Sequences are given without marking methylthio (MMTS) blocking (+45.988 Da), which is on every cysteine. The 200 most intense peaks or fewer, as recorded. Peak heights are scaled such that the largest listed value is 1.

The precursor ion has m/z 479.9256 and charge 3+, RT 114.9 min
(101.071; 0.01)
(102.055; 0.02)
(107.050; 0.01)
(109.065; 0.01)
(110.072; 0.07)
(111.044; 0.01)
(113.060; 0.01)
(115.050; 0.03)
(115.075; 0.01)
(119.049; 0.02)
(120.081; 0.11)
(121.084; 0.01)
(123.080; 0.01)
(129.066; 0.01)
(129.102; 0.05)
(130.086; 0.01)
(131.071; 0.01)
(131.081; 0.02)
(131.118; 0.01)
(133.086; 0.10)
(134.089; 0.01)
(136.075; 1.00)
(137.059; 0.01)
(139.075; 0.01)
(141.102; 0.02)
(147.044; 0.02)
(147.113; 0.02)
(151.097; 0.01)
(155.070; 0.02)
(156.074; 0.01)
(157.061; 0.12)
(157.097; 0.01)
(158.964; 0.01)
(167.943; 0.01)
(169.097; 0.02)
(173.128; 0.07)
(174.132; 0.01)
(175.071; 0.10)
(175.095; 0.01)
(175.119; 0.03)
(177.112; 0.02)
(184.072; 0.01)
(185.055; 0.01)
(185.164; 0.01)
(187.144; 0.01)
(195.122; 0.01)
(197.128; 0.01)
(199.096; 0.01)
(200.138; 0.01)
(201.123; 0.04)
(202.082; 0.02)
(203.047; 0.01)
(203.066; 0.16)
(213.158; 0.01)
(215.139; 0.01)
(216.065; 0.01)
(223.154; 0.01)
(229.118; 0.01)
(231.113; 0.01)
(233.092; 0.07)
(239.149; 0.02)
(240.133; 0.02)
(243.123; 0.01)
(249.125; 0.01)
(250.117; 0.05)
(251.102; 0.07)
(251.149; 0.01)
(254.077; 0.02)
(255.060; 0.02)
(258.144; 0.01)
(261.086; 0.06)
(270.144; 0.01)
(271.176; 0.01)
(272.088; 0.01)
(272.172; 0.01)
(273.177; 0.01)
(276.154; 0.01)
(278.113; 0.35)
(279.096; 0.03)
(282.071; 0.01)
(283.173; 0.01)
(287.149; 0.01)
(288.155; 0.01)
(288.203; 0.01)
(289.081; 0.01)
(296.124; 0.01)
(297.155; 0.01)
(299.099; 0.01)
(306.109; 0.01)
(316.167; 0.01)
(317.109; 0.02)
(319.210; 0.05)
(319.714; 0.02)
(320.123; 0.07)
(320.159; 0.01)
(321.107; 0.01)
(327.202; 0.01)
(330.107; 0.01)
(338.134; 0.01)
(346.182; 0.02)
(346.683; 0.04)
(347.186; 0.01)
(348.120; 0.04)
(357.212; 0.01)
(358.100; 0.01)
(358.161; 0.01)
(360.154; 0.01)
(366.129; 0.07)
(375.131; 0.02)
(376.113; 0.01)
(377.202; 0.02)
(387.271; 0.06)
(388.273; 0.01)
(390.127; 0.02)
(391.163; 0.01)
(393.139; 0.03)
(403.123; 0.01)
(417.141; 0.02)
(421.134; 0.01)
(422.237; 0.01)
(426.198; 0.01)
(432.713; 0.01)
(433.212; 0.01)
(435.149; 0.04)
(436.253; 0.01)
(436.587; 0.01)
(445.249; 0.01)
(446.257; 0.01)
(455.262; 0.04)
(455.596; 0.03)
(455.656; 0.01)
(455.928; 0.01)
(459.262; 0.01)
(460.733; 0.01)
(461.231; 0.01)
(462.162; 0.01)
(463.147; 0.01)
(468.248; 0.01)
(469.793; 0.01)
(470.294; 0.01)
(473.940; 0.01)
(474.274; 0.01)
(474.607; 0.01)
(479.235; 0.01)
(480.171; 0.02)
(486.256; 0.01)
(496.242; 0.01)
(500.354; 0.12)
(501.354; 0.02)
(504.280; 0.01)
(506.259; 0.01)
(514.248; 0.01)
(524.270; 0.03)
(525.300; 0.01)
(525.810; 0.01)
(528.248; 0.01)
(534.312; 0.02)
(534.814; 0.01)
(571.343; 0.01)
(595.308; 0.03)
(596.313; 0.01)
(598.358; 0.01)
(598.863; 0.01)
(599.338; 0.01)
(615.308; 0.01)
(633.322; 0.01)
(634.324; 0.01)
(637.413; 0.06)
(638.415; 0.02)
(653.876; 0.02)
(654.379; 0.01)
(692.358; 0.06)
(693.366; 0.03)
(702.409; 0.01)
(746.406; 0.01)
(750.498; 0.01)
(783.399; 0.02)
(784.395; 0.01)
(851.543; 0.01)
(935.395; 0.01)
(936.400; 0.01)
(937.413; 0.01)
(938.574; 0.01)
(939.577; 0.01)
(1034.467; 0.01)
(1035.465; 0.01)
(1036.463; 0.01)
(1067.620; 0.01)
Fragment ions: 102.055 -> imm E, 120.081 -> imm F, 121.084 -> imm F+i, 129.102 -> y1-18, 130.086 -> y1-17, 147.113 -> y1, 258.144 -> y2-18, 276.154 -> y2, 346.683 -> y6^2, 347.186 -> y6^2+i, 357.212 -> b3, 377.202 -> y3, 422.237 -> b7^2, 470.294 -> b4, 506.259 -> y4-18, 524.270 -> y4, 571.343 -> a5, 595.308 -> y5, 596.313 -> y5+i, 599.338 -> b5, 692.358 -> y6, 693.366 -> y6+i, 746.406 -> b6
Possible peptides:
1. IKDLEFPAFTEK | very likely, 90%
Modifications: none | Calculated mass: 1436.7551 Da | Error: -0.1 ppm | Share of listed intensity explained: 11% | Backbone bonds with an ion: 9 of 11 | Organism: Saccharomyces cerevisiae | Measured neutral mass: 1436.755 Da | Stretches of unproven order: I1-D3

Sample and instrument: Organism(s): Saccharomyces cerevisiae. Sample details: material: whole cell lysate, affinity pulldown eluate; medium: YPD; time: mid-exponential phase. The enzyme used for digestion was trypsin. Spectra from Q Exactive.